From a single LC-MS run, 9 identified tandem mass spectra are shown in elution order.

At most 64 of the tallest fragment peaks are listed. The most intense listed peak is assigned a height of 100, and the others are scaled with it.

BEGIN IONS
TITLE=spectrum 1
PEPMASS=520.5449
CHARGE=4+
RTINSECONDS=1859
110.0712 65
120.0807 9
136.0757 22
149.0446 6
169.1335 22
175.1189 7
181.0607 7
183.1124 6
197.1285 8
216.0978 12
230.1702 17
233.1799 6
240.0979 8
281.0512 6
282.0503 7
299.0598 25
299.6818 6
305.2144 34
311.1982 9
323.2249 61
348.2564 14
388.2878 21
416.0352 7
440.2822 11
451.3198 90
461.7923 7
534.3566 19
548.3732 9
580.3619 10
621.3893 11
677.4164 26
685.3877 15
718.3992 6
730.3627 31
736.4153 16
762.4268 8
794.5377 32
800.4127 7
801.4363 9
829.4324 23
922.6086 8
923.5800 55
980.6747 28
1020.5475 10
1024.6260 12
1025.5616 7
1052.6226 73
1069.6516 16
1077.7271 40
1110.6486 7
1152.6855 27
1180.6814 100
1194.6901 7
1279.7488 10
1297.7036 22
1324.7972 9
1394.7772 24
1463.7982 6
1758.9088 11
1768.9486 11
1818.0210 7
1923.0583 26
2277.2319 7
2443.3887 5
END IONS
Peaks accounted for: 299.6818 is y2++, 305.2144 is whole tag, 451.3198 is y1, 534.3566 is y2-CH4SO, 621.3893 is y3-CH4SO, 685.3877 is y3, 736.4153 is y4-CH4SO, 794.5377 is b2, 800.4127 is y4, 923.5800 is b3, 1024.6260 is a4, 1052.6226 is b4, 1152.6855 is a5, 1180.6814 is b5, 1279.7488 is b6, 1394.7772 is b7, 1463.7982 is b8-H2O
Best hit: (tmtpro)-GK(tmtpro)EEQVDSM(ox)K(tmtpro), 0.99
From protein: Kinectin 1 (Ktn1, A0A8I6A4W2); Location: 873-882

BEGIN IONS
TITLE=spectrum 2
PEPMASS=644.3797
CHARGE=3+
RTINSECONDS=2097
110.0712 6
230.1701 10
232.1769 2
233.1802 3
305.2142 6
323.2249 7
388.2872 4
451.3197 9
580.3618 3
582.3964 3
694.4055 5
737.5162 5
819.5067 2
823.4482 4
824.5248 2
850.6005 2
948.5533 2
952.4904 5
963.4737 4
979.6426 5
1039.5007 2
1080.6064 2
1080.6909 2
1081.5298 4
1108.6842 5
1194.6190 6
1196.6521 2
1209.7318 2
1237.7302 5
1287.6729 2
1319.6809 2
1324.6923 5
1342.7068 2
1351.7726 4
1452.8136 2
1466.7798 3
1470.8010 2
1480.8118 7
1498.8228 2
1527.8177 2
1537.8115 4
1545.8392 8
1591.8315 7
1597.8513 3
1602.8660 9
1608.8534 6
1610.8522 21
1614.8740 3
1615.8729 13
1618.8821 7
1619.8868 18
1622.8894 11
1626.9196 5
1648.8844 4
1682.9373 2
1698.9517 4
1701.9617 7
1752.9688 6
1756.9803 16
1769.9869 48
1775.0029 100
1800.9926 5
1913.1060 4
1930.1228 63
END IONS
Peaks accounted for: 305.2142 is whole tag, 451.3197 is y1, 580.3618 is y2, 694.4055 is y3, 737.5162 is b1, 823.4482 is y4, 850.6005 is b2, 952.4904 is y5, 979.6426 is b3, 1080.6909 is a4, 1081.5298 is y6, 1108.6842 is b4, 1194.6190 is y7, 1209.7318 is a5, 1237.7302 is b5, 1351.7726 is b6, 1452.8136 is a7, 1480.8118 is b7
Best hit: (tmtpro)-K(tmtpro)LEEENEK(tmtpro), 0.90
From protein: Coiled-coil domain-containing protein 181 (Ccdc181, Q6AYN9); Location: 360-367

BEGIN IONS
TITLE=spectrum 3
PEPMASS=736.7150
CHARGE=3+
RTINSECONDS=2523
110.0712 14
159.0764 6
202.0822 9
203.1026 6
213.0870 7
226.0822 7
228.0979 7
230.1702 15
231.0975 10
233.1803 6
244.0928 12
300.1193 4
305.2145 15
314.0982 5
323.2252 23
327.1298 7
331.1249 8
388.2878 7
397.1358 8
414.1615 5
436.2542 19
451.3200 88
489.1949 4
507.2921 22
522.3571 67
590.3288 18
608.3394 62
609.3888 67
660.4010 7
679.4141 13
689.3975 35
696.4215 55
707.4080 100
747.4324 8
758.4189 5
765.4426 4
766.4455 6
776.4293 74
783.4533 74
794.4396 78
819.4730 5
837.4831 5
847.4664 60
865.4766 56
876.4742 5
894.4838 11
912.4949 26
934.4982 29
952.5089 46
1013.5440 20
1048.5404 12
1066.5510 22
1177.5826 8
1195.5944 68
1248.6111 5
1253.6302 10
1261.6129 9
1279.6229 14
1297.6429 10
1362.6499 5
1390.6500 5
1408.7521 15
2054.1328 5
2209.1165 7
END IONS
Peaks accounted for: 159.0764 is int(SA), 202.0822 is int(SN), 203.1026 is int(ET-CO), 213.0870 is int(ET-H2O), 226.0822 is int(NE-H2O), 231.0975 is int(ET), 244.0928 is int(NE), 305.2145 is whole tag, 331.1249 is int(SNE), 436.2542 is b1, 451.3200 is y1, 507.2921 is b2, 522.3571 is y2, 590.3288 is b3-H2O, 608.3394 is b3, 609.3888 is y3, 679.4141 is a4, 689.3975 is b4-H2O, 696.4215 is y4, 707.4080 is b4, 765.4426 is y5-H2O, 766.4455 is a5, 776.4293 is b5-H2O, 783.4533 is y5, 794.4396 is b5, 837.4831 is a6, 847.4664 is b6-H2O, 865.4766 is b6, 894.4838 is y6-H2O, 912.4949 is y6, 934.4982 is b7-H2O, 952.5089 is b7, 1013.5440 is y7, 1048.5404 is b8-H2O, 1066.5510 is b8, 1177.5826 is b9-H2O, 1195.5944 is b9, 1279.6229 is b10-NH3
Best hit: (tmtpro)-MATVSASNETESSSAK(tmtpro), 0.99
From protein: A-kinase anchoring protein 17A (Akap17a, F1MAF2); Location: 620-635

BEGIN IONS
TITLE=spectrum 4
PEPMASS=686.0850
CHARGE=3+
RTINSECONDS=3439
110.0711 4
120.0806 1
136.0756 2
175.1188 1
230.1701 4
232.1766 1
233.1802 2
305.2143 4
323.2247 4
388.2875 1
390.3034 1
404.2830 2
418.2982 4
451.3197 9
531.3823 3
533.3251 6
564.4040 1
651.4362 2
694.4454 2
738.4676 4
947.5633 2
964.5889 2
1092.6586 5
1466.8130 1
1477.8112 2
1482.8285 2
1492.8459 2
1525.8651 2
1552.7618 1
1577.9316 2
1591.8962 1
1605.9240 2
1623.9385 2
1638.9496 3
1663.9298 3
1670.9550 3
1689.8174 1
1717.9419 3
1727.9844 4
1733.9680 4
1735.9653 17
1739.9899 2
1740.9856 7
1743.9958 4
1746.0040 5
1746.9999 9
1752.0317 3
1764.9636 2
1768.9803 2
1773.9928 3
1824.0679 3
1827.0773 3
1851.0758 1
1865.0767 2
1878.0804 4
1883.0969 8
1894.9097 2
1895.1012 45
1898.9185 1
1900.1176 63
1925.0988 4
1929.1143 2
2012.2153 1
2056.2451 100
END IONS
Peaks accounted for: 136.0756 is Imm-Y, 305.2143 is whole tag, 390.3034 is a1, 418.2982 is b1, 451.3197 is y1, 531.3823 is b2, 564.4040 is y2, 651.4362 is y3, 694.4454 is b3, 738.4676 is y4, 947.5633 is b5-NH3, 964.5889 is b5, 1092.6586 is y8, 1492.8459 is b11, 1525.8651 is y11, 1577.9316 is a12, 1605.9240 is b12, 1638.9496 is y12, 2056.2451 is p
Best hit: (tmtpro)-LLYNRPGTVSSLK(tmtpro), 0.90
From protein: Protein DEK (Dek, Q6AXS3); Location: 114-126

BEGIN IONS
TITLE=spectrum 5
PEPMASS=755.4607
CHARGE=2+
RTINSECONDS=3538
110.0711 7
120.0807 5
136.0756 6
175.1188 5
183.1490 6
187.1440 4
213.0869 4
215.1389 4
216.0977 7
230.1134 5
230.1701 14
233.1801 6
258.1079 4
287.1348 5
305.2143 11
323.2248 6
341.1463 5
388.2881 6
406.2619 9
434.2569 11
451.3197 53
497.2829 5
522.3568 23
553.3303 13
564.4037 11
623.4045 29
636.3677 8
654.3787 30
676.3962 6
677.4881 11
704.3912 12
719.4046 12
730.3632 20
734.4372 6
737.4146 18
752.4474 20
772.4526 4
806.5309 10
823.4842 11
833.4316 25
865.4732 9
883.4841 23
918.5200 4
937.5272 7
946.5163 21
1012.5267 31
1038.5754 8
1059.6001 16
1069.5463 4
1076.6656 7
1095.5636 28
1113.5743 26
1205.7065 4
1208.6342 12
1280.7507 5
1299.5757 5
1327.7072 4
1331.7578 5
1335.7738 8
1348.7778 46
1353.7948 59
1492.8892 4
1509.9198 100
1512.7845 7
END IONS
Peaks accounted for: 305.2143 is whole tag, 406.2619 is a1, 434.2569 is b1, 451.3197 is y1, 564.4037 is y2, 676.3962 is a4, 677.4881 is y3, 704.3912 is b4, 806.5309 is y4, 833.4316 is b5, 918.5200 is a6, 946.5163 is b6, 1059.6001 is b7, 1076.6656 is y7, 1509.9198 is p
Best hit: (tmtpro)-EGNVELLK(tmtpro), 0.98
From protein: Mitochondrial ribosomal protein S35 (Mrps35, A0ABK0LF84); Location: 97-104
Looks chimeric with: (tmtpro)-TFTTQETITNAETAK(tmtpro) (3+, m/z 755.41): 522.3568 is y2, 553.3303 is b2, 623.4045 is y3, 654.3787 is b3, 752.4474 is y4, 823.4842 is y5, 883.4841 is b5, 937.5272 is y6, 1012.5267 is b6, 1038.5754 is y7, 1113.5743 is b7, 1327.7072 is b9, 1512.7845 is b11

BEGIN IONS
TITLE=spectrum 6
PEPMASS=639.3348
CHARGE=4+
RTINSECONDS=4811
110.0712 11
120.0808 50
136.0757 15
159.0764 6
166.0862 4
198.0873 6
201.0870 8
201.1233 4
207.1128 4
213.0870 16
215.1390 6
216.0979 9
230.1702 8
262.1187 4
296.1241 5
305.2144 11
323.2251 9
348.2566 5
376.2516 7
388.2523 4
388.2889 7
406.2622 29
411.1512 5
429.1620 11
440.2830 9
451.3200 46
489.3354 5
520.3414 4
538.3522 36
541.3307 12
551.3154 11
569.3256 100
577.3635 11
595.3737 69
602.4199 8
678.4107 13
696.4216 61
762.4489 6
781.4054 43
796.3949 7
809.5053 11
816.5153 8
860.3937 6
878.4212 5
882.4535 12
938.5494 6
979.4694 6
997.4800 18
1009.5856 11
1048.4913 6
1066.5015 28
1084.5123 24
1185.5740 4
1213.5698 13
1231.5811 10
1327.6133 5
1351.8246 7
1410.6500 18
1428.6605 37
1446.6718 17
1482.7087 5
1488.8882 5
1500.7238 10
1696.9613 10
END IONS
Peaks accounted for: 120.0808 is Imm-F, 136.0757 is Imm-Y, 159.0764 is int(TG), 198.0873 is int(NT-H2O), 201.0870 is int(AE), 201.1233 is int(TV), 213.0870 is int(PD), 215.1390 is int(IT), 216.0979 is int(NT), 262.1187 is int(FN), 305.2144 is whole tag, 406.2622 is b1, 429.1620 is int(PDTD), 451.3200 is y1, 520.3414 is y2-H2O, 538.3522 is y2, 541.3307 is a2, 551.3154 is b2-H2O, 569.3256 is b2, 577.3635 is y3-H2O, 595.3737 is y3, 678.4107 is y4-H2O, 696.4216 is y4, 781.4054 is b4, 809.5053 is y5, 882.4535 is b5, 938.5494 is y6, 979.4694 is b6-H2O, 997.4800 is b6, 1009.5856 is y7, 1066.5015 is b7-H2O, 1084.5123 is b7, 1213.5698 is b8-H2O, 1231.5811 is b8, 1327.6133 is b9-H2O, 1428.6605 is b10-H2O, 1446.6718 is b10
Best hit: (tmtpro)-TYPDTDSFNTVAEITGSK(tmtpro), 0.99

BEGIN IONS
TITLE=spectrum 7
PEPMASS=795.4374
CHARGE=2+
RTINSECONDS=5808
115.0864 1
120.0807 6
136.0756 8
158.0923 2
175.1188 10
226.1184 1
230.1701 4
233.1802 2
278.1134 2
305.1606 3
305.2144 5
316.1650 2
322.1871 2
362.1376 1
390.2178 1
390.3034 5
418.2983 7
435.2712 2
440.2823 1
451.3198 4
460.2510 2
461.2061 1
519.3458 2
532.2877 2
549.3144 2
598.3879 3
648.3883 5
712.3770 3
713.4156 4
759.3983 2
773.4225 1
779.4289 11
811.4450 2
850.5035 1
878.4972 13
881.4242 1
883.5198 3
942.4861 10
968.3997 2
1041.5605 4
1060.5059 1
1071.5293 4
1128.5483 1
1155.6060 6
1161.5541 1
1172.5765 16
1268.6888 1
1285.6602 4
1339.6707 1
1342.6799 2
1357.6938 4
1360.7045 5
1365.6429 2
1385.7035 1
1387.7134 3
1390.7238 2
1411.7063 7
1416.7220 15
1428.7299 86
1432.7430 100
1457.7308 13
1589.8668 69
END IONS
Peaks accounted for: 120.0807 is Imm-F, 136.0756 is Imm-Y, 158.0923 is y1-NH3, 175.1188 is y1, 305.1606 is y2-NH3, 305.2144 is whole tag, 322.1871 is y2, 362.1376 is int(TEM), 390.3034 is a1, 418.2983 is b1, 435.2712 is y3, 461.2061 is int(TEMV), 519.3458 is b2, 532.2877 is y4-NH3, 549.3144 is y4, 648.3883 is b3, 712.3770 is y5, 779.4289 is b4, 811.4450 is y6, 850.5035 is a5, 878.4972 is b5, 942.4861 is y7, 1041.5605 is b6, 1071.5293 is y8, 1155.6060 is b7, 1172.5765 is y9, 1268.6888 is b8, 1589.8668 is p
Best hit: (tmtpro)-ITEMVYNIFR, 0.99
From protein: Neurobeachin (Nbea, A0A8I6AP41); Location: 904-913

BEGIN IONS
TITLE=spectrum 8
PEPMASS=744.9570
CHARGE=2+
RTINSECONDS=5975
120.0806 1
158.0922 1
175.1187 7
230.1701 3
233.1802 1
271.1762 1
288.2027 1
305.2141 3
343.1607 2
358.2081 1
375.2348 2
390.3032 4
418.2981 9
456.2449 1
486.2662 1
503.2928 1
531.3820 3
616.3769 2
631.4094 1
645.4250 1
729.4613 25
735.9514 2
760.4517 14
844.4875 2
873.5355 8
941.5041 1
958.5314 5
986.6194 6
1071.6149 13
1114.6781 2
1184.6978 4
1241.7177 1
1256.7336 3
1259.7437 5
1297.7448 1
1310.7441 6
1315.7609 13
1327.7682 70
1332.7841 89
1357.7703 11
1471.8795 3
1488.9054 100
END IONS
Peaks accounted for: 158.0922 is y1-NH3, 175.1187 is y1, 271.1762 is y2-NH3, 288.2027 is y2, 305.2141 is whole tag, 343.1607 is int(IND), 358.2081 is y3-NH3, 375.2348 is y3, 390.3032 is a1, 418.2981 is b1, 456.2449 is int(INDL), 486.2662 is y4-NH3, 503.2928 is y4, 531.3820 is b2, 616.3769 is y5, 645.4250 is b3, 729.4613 is y6, 735.9514 is p-H2O++, 760.4517 is b4, 844.4875 is y7, 873.5355 is b5, 941.5041 is y8-NH3, 958.5314 is y8, 986.6194 is b6, 1071.6149 is y9, 1114.6781 is b7, 1488.9054 is p
Best hit: (tmtpro)-IINDLLQSLR, 0.99
From protein: Far upstream element-binding protein 2 (Khsrp, Q99PF5); Location: 386-395

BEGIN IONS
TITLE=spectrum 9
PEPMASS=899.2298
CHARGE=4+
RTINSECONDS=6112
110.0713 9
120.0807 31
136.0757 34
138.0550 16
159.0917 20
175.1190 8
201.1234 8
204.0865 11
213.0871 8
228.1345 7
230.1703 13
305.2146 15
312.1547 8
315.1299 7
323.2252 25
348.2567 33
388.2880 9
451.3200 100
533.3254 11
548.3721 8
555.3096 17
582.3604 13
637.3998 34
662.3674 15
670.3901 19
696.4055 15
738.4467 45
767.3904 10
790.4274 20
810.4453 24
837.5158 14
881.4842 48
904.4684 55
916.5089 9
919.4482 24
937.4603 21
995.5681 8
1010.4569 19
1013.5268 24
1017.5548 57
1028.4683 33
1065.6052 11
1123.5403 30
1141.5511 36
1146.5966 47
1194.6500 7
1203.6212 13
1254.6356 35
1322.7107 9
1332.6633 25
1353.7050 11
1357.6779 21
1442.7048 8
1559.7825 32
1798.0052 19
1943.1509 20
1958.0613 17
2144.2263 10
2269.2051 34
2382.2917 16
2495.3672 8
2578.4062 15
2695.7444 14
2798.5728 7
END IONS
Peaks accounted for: 305.2146 is whole tag, 315.1299 is int(GEQ), 451.3200 is y1, 533.3254 is b2, 582.3604 is y2, 662.3674 is b3, 696.4055 is y3, 790.4274 is b4, 810.4453 is y4, 881.4842 is y5, 904.4684 is b5, 1017.5548 is b6, 1065.6052 is y7, 1146.5966 is b7, 1194.6500 is y8, 1203.6212 is b8, 1322.7107 is y9, 1332.6633 is b9, 1442.7048 is b10-H2O, 1559.7825 is b11
Best hit: (tmtpro)-EVEQNLEGEQVAALSSGLIQEALANNMK(tmtpro), 0.99
From protein: Microtubule-actin cross-linking factor 1 (Macf1, D3ZHV2); Location: 2063-2090

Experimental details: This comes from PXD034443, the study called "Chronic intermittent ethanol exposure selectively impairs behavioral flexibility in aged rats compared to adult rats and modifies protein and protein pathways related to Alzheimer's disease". The sample material stems from Rattus norvegicus. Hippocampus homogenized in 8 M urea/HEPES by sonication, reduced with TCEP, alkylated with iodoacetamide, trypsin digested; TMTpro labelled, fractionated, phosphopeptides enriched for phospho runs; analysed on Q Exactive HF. Sample conditions: material: hippocampus; time: young adult (8 weeks old at start); tmt mix: ethanol gavage and water gavage rats; fraction: 23. Peptides were produced with trypsin as the protease. The mass spectrometer was Q Exactive HF.